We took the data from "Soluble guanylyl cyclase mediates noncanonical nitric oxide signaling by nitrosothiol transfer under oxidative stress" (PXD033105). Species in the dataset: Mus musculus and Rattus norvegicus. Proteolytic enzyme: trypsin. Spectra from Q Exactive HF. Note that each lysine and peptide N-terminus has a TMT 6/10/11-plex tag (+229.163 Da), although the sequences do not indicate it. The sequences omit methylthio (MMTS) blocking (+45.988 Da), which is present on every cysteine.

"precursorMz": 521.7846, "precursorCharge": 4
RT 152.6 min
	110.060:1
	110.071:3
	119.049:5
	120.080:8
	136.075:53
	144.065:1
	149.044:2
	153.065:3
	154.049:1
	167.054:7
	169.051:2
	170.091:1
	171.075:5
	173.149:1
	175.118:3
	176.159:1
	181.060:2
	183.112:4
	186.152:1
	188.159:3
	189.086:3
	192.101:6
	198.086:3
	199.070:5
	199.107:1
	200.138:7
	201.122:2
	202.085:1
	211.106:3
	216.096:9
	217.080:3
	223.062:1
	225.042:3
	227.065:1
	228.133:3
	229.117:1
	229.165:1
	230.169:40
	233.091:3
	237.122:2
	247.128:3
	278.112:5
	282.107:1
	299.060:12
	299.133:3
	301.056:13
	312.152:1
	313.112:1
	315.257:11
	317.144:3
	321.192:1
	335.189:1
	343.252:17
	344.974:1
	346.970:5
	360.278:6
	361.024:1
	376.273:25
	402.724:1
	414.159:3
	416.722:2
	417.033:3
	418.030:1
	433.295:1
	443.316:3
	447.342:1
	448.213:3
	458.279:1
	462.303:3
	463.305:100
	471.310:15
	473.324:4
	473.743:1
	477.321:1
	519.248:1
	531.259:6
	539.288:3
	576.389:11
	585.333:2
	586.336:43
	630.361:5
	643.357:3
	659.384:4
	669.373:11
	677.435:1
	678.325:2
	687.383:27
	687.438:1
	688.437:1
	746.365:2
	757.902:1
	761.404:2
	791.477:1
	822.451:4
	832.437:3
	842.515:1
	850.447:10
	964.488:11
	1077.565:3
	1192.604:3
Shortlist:
1. LQDTYNLDTNTISK (confidence 99%)
Modifications: only the fixed ones | Monoisotopic mass: 2083.1203 Da | Precursor mass error: -5.3 ppm | Observed mass: 2083.109 Da
Peak annotations: 136.075 immonium Y | 183.112 internal-IS-18 | 189.086 internal-DT-28 | 198.086 internal-TN-18 | 199.070 internal-DT-18 | 200.138 internal-NL-28 | 201.122 internal-IS | 216.096 internal-TN | 217.080 internal-DT | 228.133 internal-NL | 229.117 internal-LD | 230.169 cleaved tag | 278.112 internal-YN | 299.133 internal-TNT-18 | 315.257 a1 | 317.144 internal-TNT | 343.252 b1 | 376.273 y1 | 443.316 a2 | 463.305 y2 | 471.310 b2 | 576.389 y3 | 586.336 b3 | 659.384 a4 | 669.373 b4-18 | 677.435 y4 | 687.383 b4 | 791.477 y5 | 822.451 a5 | 832.437 b5-18 | 850.447 b5 | 964.488 b6 | 1077.565 b7 | 1192.604 b8